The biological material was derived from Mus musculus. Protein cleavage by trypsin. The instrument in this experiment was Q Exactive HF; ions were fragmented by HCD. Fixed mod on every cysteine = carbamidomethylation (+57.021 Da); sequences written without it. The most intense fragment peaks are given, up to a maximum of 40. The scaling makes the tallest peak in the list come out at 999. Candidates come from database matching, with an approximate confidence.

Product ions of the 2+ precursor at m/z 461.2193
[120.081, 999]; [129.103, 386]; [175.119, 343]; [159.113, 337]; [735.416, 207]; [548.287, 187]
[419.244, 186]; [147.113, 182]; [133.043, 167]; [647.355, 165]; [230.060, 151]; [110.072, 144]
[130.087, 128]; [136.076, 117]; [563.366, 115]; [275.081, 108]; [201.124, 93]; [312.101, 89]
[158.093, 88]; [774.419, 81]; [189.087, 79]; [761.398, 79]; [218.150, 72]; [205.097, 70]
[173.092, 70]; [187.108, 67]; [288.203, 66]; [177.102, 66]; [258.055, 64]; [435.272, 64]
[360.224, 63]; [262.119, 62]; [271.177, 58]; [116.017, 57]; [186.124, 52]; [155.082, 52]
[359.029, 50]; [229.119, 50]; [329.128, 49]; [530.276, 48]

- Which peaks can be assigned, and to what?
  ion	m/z
y1	175.12
y2	288.20
y3	419.24
y4	548.29
y5	647.36
y6	761.40
b2	275.08
y1-NH3	158.09
y2-NH3	271.18
y4-H2O	530.28
b2-NH3	258.06
a1	133.04

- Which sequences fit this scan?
  #1 CNVEMLR (almost certain, 99%)

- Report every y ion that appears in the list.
  y1, y2, y3, y4, y5 and y6.